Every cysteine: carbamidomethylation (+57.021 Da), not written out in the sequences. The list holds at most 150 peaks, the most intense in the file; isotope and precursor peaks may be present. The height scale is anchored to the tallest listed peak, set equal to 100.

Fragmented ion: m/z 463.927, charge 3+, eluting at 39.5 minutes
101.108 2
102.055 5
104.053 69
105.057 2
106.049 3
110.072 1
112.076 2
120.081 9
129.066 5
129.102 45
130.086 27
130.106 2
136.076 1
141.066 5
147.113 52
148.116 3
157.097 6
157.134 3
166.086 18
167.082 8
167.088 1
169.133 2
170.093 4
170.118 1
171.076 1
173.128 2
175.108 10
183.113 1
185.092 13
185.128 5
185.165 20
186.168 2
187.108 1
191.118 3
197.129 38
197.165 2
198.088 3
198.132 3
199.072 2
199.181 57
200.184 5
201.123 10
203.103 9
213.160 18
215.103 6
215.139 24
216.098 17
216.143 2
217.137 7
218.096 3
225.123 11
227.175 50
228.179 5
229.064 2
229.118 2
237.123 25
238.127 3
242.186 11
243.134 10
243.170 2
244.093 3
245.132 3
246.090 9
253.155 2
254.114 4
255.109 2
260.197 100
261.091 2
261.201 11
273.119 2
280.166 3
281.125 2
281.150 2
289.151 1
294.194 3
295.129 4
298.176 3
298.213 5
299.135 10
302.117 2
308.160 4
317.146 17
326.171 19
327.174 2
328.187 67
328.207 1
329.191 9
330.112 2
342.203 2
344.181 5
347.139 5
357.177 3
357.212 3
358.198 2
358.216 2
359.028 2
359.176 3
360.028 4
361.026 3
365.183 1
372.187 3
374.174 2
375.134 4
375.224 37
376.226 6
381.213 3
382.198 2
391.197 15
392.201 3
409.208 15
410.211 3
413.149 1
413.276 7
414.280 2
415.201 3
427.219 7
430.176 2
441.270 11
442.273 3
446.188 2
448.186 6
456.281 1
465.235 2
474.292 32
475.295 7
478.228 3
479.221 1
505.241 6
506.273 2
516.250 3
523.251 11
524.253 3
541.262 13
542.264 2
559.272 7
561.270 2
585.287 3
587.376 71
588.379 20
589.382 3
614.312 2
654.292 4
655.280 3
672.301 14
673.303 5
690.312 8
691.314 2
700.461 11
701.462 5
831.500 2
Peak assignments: 101.108: imm. K, 102.055: a1, 104.053: imm. M, 105.057: imm. M M+1, 129.102: y1-H2O, 130.086: y1-NH3, 130.106: y1-H2O M+1, 147.113: y1, 148.116: y1 M+1, 175.108: int(TT-CO), 185.092: int(TT-H2O), 185.165: int(IV-CO), 186.168: int(IV-CO) M+1, 187.108: int(VD-CO), 198.088: int(TN-H2O), 199.181: int(II-CO), 200.184: int(II-CO) M+1, 201.123: int(DL-CO), 203.103: int(TT), 213.160: int(IV), 215.103: int(VD), 215.139: a2, 216.098: int(TN), 216.143: a2 M+1, 217.137: int(MI-CO), 218.096: int(NM-CO), 225.123: b2-H2O, 227.175: int(II), 228.179: int(II) M+1, 229.118: int(DL), 242.186: y2-H2O, 243.134: b2, 243.170: y2-NH3, 245.132: int(MI), 246.090: int(NM), 260.197: y2, 261.201: y2 M+1, 294.194: y5^2+, 299.135: int(TTN-H2O), 317.146: int(TTN), 326.171: b3-H2O, 327.174: b3-H2O M+1, 328.187: int(IVD), 329.191: int(IVD) M+1, 344.181: b3, 347.139: int(TNM), 357.212: y3-H2O, 358.198: y3-NH3, 358.216: int(MII), 359.176: int(NMI), 375.224: y3, 376.226: y3 M+1, 427.219: b4-H2O, 441.270: int(IIVD), 442.273: int(IIVD) M+1, 448.186: int(TTNM), 456.281: y4-H2O, 474.292: y4, 475.295: y4 M+1, 541.262: b5-H2O, 542.264: b5-H2O M+1, 559.272: b5, 587.376: y5, 588.379: y5 M+1, 589.382: y5 M+2, 672.301: b6-H2O, 673.303: b6-H2O M+1, 690.312: b6, 691.314: b6 M+1, 700.461: y6, 701.462: y6 M+1, 831.500: y7
Call: ELTTNMIIVDLK
Probability correct: 50%
Other possibilities: ELTTNMILVDLK [50%]
The I/L forms fit the peaks equally well.
Precursor neutral mass: 1388.759 Da

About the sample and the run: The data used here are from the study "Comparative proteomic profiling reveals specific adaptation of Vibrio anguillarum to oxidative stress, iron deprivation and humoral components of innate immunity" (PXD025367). Experimental condition: organism: Vibrio anguillarum. Proteins were subjected to digestion with trypsin. Which instrument and fragmentation? Q Exactive and HCD.